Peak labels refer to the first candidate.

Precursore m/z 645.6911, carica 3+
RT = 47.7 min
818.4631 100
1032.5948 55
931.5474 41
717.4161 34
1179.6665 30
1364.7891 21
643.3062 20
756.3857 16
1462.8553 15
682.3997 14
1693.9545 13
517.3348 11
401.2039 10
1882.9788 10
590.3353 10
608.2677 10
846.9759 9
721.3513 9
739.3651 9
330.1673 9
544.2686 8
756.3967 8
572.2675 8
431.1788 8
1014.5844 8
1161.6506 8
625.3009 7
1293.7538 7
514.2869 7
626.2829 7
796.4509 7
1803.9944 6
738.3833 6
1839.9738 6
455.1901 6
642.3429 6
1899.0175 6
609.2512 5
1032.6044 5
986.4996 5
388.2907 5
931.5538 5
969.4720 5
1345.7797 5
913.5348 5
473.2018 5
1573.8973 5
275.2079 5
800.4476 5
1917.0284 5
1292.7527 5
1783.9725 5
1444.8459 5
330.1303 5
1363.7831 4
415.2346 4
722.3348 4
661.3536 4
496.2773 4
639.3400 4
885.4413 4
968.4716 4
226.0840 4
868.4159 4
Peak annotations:
| m/z | ion |
|---|---|
| 275.2079 | y2 |
| 388.2907 | y3 |
| 517.3348 | y4 |
| 717.4161 | y6 |
| 818.4631 | y7 |
| 931.5474 | y8 |
| 1032.5948 | y9 |
| 1179.6665 | y10 |
| 590.3353 | y10 2+ |
| 1292.7527 | y11 |
| 1363.7831 | y12 |
| 682.3997 | y12 2+ |
| 1462.8553 | y13 |
| 796.4509 | y14 2+ |
| 846.9759 | y15 2+ |
| 473.2018 | b4 |
| 572.2675 | b5 |
| 643.3062 | b6 |
| 756.3857 | b7 |
| 800.4476 | y7-H2O |
| 913.5348 | y8-H2O |
| 1014.5844 | y9-H2O |
| 1161.6506 | y10-H2O |
| 1345.7797 | y12-H2O |
| 1444.8459 | y13-H2O |
| 1573.8973 | y14-H2O |
| 226.0840 | b2-NH3 |
| 455.1901 | b4-H2O |
| 625.3009 | b6-H2O |
| 626.2829 | b6-NH3 |
| 738.3833 | b7-H2O |
| 739.3651 | b7-NH3 |
| 885.4413 | b8-H2O |
| 986.4996 | b9-H2O |
| 330.1303 | internal AEE |
| 330.1673 | internal TEV |
| 401.2039 | internal TEVA |
| 431.1788 | internal TAEE |
| 1293.7538 | y11 13C |
Best candidate: NQTEVALFTLTAEEIKK
Assignment confidence: high, 99%
Modified residues: none | Monoisotopic mass: 1934.0361 Da | Mass error: +8.0 ppm | Matched intensity: 76% | Bond coverage: 13 of 16 | Taxon: Chryseobacterium nematophagum | Observed mass: 1934.051 Da | Order not shown by the fragments: N1-Q2, A12-E13

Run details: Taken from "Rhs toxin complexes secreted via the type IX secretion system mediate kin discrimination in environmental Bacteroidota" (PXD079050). Sample origin: Chryseobacterium nematophagum. Proteins were cut into peptides with trypsin. For these measurements the instrument was timsTOF HT.